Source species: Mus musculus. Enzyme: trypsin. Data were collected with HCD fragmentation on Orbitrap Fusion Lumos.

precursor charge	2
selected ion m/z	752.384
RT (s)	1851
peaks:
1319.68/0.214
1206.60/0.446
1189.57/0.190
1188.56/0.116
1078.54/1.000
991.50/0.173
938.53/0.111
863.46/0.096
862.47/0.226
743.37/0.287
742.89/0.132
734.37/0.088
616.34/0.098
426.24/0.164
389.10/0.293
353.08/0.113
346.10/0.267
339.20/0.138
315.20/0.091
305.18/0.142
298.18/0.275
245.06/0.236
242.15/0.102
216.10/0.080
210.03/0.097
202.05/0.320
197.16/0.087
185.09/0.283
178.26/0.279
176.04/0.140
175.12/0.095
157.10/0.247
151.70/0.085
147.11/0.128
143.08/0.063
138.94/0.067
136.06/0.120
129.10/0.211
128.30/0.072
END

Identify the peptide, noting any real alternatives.
SPLQSETQQSLGTK [0.99]

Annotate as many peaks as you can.
  147.11 y1 +K
  305.18 y3 +GT
  862.47 y8
  991.50 y9 +E
  1078.54 y10 +S
  1206.60 y11 +Q
  1319.68 y12 +L
  185.09 b2 +SP
  298.18 b3 +L
  426.24 b4 +Q
  743.37 b7 +SET
  129.10 y1-H2O
  1188.56 y11-H2O
  1189.57 y11-NH3
  157.10 a2
  216.10 int(QS)
  242.15 int(LQ)
  339.20 int(PLQ)

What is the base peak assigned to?
Assignment for m/z 1078.54: y10, i.e. the last 10 residues (SETQQSLGTK), charge 1+.

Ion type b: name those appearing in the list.
b2, b3, b4 and b7.